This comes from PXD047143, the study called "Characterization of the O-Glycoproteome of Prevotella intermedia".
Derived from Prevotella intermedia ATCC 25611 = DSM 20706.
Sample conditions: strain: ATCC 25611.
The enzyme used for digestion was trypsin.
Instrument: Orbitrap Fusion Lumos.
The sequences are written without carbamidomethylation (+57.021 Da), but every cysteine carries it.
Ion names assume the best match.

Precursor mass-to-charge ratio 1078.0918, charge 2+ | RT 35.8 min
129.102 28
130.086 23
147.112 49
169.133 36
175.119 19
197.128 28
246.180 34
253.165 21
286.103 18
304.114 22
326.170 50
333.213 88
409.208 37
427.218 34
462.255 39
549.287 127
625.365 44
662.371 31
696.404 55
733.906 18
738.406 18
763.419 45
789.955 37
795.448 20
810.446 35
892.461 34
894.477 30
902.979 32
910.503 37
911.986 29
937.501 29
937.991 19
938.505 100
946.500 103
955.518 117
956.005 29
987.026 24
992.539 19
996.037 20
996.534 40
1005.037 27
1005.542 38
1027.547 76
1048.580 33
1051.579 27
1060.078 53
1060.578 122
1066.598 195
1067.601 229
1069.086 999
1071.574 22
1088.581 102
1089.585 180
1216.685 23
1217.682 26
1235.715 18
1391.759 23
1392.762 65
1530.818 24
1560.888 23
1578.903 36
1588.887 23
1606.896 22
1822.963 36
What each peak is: parent-H2O^2 = 1069.086 | b9 = 1067.601 | y5 = 549.287 | b17-H2O^2 = 946.500 | y10 = 1088.581 | y3 = 333.213 | b12 = 1392.762 | internal PVE = 326.170 | y1 = 147.112 | y7 = 763.419 | b18-H2O^2 13C = 996.534 | y4 = 462.255 | b18^2 13C = 1005.542 | a14 = 1578.903 | b16 = 1822.963 | internal PV-CO = 169.133 | y2 = 246.180 | internal PVET = 427.218 | y8 = 892.461 | b16-H2O^2 = 902.979 | y6 = 662.371 | b16^2 = 911.986 | a1 = 129.102 | internal PV = 197.128 | b18^2 = 1005.037 | y11 13C = 1217.682 | b14-H2O = 1588.887 | y1-NH3 = 130.086 | y11 = 1216.685 | internal SES = 304.114 | b14 = 1606.896 | b18-H2O^2 = 996.037 | internal SES-H2O = 286.103 | b13-H2O^2 = 738.406
Peptide candidates:
1. [Carbamyl]-LREALANQKPVETISESVK - tentative, 50%
2. anything else - tentative, 50%